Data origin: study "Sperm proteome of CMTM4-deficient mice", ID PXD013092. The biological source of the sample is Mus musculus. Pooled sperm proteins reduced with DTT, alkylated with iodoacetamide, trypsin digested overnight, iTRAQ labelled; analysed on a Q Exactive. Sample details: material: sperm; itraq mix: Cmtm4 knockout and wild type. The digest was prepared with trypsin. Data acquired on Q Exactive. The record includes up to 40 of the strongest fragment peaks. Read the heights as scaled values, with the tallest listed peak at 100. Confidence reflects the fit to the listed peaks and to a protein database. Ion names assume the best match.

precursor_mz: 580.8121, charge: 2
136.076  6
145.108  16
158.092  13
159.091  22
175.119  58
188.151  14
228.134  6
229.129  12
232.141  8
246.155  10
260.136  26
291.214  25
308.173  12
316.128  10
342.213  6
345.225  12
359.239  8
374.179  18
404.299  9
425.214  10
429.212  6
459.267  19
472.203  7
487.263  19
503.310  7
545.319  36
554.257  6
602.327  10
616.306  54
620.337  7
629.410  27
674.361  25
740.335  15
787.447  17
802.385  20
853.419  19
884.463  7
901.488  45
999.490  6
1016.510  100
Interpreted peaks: 175.119 (y1), 246.155 (y2), 359.239 (y3), 545.319 (y4), 674.361 (y5), 787.447 (y6), 901.488 (y7), 260.136 (b1), 374.179 (b2), 487.263 (b3), 616.306 (b4), 802.385 (b5), 158.092 (y1-NH3), 229.129 (y2-NH3), 342.213 (y3-NH3), 884.463 (y7-NH3), 232.141 (a1), 459.267 (a3), 228.134 (int NL), 316.128 (int EW), 429.212 (int LEW), 159.091 (Imm-W), 145.108 (whole tag)
ID: (+144.10)-DNLEWLAR, 99%
Bond coverage: 7 of 7
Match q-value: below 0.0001
Protein's organism: Mus musculus
Measured neutral mass: 1159.610 Da